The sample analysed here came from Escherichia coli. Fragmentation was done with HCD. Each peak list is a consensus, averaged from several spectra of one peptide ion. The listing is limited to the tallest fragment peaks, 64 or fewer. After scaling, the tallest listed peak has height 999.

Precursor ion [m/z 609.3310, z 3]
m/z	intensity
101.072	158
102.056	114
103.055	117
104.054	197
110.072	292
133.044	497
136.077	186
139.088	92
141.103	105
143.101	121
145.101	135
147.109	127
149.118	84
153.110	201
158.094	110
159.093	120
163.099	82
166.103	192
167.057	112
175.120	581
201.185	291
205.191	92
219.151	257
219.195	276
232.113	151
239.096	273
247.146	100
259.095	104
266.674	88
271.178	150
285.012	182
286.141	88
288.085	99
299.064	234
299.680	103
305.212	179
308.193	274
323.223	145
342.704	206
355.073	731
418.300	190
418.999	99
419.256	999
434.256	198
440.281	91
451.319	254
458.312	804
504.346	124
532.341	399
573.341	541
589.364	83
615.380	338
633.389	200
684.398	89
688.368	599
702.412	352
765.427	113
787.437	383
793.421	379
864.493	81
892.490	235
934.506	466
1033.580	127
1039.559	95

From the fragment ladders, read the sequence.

Since the precursor at m/z 609.3310 has charge 3+, its neutral mass is 1824.971 Da.

y ions, from the C-terminus, starting at water plus a proton (19.018):
y1 175.120: +156.102 = R
y? 458.312: +283.192 = unidentified residues
y? 573.341: +115.029 = perhaps D
y? 688.368: +115.027 = D
y? 787.437: +99.069 = V
y? 934.506: +147.069 = F
y? 1033.580: +99.074 = V
Delta (MH+ - last y): 792.40 = unidentified residues

The b series is read from the N-terminus and starts from a proton (1.007):
b1 419.256: +418.249 = N with the terminal +304.21
b2 532.341: +113.085 = L/I
b3 633.389: +101.048 = T
b? 793.421: +160.032 = a gap consistent with C + G
b? 892.490: +99.069 = V
b? 1039.559: +147.069 = F

Sequence with mass gaps: [iTRAQ8plex]-NLT(160.032 Da)VFVD(115.029 Da)(283.192 Da)R. Read L as L or I.

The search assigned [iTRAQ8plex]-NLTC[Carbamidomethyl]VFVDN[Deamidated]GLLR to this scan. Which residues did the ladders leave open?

160.032 Da is C[Carbamidomethyl], whose residues add up to 160.031.
115.029 Da is N[Deamidated], whose residues add up to 115.027.
283.192 Da is GLL, whose residues add up to 283.190.
The peptide's calculated mass is 1824.971 Da.

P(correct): 99%
Marked peaks:
y1	175.120
y4	458.312
y5	573.341
y6	688.368
y7	787.437
y8	934.506
y9	1033.580
b1	419.256
b2	532.341
b3	633.389
b4	793.421
b5	892.490
b6	1039.559
y1-NH3	158.094
y2-NH3	271.178
b3-H2O	615.380
a2	504.346
a4	765.427
a5	864.493
VF-CO internal	219.151
VF internal	247.146
N[Deamidated]GL internal	286.141
DN[Deamidated]G internal	288.085
immonium C(cam)	133.044
tag ion	305.212